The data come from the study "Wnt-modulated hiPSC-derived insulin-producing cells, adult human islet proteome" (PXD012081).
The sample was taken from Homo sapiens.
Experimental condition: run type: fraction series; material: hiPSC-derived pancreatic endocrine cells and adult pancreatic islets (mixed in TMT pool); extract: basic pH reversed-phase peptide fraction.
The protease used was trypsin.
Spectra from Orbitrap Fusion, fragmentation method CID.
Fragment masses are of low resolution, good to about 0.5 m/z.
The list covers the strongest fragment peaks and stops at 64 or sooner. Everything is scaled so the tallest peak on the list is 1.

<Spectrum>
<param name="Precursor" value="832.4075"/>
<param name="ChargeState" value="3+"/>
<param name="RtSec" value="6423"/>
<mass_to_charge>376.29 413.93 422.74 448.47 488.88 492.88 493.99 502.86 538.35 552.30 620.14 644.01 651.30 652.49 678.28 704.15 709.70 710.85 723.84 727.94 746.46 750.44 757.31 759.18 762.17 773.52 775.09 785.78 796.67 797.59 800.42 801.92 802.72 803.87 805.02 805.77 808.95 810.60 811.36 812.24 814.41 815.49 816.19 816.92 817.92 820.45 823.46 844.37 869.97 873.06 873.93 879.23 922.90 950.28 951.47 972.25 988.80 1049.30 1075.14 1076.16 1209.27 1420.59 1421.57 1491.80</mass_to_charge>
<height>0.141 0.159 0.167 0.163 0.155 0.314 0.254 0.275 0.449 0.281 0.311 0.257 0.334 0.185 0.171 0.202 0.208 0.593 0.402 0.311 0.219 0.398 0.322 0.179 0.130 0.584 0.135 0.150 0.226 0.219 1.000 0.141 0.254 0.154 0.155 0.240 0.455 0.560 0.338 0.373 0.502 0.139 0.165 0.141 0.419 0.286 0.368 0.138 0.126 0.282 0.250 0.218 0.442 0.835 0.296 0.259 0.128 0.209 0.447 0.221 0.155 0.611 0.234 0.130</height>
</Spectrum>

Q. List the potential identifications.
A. {"(+229.16)-YINHSC(+57.02)APNC(+57.02)VAEVVTFER": 0.99}

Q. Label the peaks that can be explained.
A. 422.74 (b5++), 502.86 (b6++), 538.35 (b7++), 552.30 (y4), 620.14 (b3), 644.01 (b9++), 651.30 (y5), 652.49 (y5 isotope), 710.85 (y12++), 723.84 (b10++), 746.46 (y13++), 750.44 (y6), 757.31 (b4), 773.52 (b11++), 808.95 (b12++), 844.37 (b5), 869.97 (y15++), 879.23 (y7), 922.90 (b14++), 950.28 (y8), 951.47 (y8 isotope), 972.25 (b15++), 1049.30 (y9), 1420.59 (y12), 1421.57 (y12 isotope), 1491.80 (y13)